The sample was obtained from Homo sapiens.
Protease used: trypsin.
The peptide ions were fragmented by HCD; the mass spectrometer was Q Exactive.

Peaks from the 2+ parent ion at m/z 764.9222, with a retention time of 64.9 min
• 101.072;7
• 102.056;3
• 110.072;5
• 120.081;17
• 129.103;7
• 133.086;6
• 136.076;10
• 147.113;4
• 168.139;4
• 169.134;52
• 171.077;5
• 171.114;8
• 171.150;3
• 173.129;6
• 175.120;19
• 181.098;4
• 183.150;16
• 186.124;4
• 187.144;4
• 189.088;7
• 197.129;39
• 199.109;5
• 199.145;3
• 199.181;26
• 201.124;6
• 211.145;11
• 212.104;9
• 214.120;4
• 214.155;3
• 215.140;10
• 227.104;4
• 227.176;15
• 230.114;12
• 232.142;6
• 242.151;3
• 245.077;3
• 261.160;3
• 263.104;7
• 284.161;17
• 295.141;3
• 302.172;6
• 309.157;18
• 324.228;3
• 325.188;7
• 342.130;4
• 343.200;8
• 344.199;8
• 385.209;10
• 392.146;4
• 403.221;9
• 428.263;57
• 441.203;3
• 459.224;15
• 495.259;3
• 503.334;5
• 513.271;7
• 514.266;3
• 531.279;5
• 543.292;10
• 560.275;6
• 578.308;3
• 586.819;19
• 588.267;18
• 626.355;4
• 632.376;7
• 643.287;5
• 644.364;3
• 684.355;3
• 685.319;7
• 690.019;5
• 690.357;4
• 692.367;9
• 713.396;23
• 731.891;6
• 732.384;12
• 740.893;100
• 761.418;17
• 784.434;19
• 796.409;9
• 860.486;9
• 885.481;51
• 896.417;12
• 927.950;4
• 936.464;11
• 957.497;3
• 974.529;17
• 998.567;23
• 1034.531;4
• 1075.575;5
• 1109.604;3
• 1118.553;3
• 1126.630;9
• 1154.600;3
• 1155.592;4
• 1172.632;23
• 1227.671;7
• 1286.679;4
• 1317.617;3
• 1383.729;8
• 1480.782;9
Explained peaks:
175.120: y1 +R
232.142: y2 +G
428.263: y4 +PV
543.292: y5 +D
713.396: y7 +GL
784.434: y8 +A
885.481: y9 +T
998.567: y10 +I
1126.630: y11 +Q
1227.671: y12 +T
189.088: b2 +ST
302.172: b3 +L
403.221: b4 +T
531.279: b5 +Q
644.364: b6 +I
1109.604: y11-NH3
171.077: b2-H2O
284.161: b3-H2O
385.209: b4-H2O
513.271: b5-H2O
626.355: b6-H2O
212.104: int(TAG-H2O)
230.114: int(TAG)
242.151: int(AGL)
325.188: int(LTQ-H2O)
343.200: int(LTQ)
101.072: Imm-Q
Interpretation: STLTQITAGLDPVGR, confident, 99%
Chemical formula: C65H113N19O23
Monoisotopic mass: 1527.8257 Da
Precursor error: +2.7 ppm
Explained intensity: 32%
Bonds covered: 11 of 14
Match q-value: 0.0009
Neutral mass: 1527.830 Da